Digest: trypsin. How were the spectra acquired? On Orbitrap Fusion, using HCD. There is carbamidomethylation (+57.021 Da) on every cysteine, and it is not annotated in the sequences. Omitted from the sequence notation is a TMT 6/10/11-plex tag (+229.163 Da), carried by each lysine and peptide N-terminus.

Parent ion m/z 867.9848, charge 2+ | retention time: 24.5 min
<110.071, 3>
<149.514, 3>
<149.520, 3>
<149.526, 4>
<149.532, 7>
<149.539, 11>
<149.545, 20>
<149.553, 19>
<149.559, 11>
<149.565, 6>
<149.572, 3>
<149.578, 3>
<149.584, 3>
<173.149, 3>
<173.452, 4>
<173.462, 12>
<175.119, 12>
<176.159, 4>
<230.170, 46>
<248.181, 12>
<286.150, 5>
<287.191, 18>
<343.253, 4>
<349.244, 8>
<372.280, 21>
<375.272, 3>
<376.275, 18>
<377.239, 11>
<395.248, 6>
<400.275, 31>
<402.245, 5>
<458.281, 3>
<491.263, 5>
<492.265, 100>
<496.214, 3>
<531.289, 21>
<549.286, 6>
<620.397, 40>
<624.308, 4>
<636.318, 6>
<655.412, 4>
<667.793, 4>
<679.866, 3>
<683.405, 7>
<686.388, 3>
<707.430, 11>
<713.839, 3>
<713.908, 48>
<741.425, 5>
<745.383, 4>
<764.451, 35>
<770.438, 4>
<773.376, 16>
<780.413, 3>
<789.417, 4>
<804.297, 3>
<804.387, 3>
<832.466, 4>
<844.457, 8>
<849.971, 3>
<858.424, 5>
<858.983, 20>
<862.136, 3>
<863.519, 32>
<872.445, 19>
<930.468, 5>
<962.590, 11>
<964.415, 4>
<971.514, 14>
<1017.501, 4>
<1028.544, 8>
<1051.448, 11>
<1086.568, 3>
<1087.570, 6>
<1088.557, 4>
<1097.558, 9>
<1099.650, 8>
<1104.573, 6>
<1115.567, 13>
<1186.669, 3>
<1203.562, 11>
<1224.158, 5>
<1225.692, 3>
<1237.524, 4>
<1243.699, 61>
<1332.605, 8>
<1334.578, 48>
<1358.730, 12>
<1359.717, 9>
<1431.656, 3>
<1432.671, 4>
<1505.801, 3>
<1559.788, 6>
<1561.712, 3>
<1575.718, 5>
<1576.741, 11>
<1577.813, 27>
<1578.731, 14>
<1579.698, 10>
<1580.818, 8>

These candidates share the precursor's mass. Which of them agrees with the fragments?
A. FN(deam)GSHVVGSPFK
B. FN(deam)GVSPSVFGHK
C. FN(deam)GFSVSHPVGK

Which one? A, FN(deam)GSHVVGSPFK. Counting the matched b and y ions gives 20 for A, 8 for B and 8 for C.

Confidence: near certain, 99%
Labelled peaks: 376.275 (y1), 620.397 (y3), 707.430 (y4), 764.451 (y5), 863.519 (y6), 962.590 (y7), 1099.650 (y8), 1186.669 (y9), 1243.699 (y10), 1358.730 (y11), 679.866 (y11(2+)), 377.239 (b1), 492.265 (b2), 549.286 (b3), 636.318 (b4), 773.376 (b5), 872.445 (b6), 971.514 (b7), 1028.544 (b8), 1115.567 (b9), 1225.692 (y10-18), 1097.558 (b9-18), 349.244 (a1), 745.383 (a5), 1087.570 (a9), 858.983 (precursor-18(2+)), 110.071 (H immonium), 230.170 (cleaved tag)